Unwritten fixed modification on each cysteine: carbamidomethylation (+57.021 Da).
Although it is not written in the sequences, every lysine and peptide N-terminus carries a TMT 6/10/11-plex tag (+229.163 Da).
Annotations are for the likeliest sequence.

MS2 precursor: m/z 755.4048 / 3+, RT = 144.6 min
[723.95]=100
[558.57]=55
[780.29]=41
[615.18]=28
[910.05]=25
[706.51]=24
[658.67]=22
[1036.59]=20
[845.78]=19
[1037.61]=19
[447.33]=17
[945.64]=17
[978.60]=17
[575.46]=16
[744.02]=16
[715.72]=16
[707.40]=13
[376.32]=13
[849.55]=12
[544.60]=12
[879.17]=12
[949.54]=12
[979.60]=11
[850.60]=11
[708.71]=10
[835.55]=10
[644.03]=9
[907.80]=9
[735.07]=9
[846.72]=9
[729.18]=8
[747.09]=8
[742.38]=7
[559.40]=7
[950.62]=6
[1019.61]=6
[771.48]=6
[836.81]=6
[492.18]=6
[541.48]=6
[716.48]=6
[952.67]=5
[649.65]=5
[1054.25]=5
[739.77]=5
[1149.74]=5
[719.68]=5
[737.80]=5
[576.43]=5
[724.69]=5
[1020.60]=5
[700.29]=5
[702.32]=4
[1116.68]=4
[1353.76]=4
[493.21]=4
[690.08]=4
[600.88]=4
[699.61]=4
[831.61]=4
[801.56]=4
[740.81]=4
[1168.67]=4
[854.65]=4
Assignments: [(376.32, "y(1)+ +K"), (447.33, "y(2)+ +A"), (575.46, "y(3)+ +Q"), (706.51, "y(4)+ +M"), (835.55, "y(5)+ +E"), (949.54, "y(6)+ +N"), (1036.59, "y(7)+ +S"), (1149.74, "y(8)+ +L"), (644.03, "y(9)++ +H"), (708.71, "y(10)++ +E"), (849.55, "b(5)+"), (978.60, "b(6)+ +E"), (558.57, "b(7)++ +H"), (615.18, "b(8)++ +L"), (658.67, "b(9)++ +S"), (715.72, "b(10)++ +N"), (780.29, "b(11)++ +E"), (845.78, "b(12)++ +M"), (952.67, "y(14)-H2O++"), (831.61, "b(5)-H2O+"), (576.43, "y(3)+ iso1"), (707.40, "y(4)+ iso1"), (979.60, "b(6)+ iso1")]
Top candidate: LYTLEEHLSNEMQAK
Estimated confidence: 99%
Modified residues: only the fixed ones
Monoisotopic mass: 2263.1924 Da
Mass error: +0.1 ppm
Intensity explained: 49%
Backbone bonds with an ion: 10 of 14
Species: Homo sapiens
Measured neutral mass: 2263.193 Da
Order not shown by the fragments: L1-E5

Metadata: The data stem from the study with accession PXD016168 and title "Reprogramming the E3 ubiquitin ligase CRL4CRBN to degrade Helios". Biological source: Homo sapiens. The sample: run type: fraction series; strain: Jurkat; material: cells; health: T-cell acute lymphoblastic leukemia cell line; time: 4 hours; tmt channels: vehicle (DMSO) x3, ALV1 1 µM, ALV2 1 µM; fraction: 22. Enzyme used for proteolysis: trypsin. Setup: Orbitrap Fusion Lumos, CID. Fragment m/z values are accurate only to about 0.5.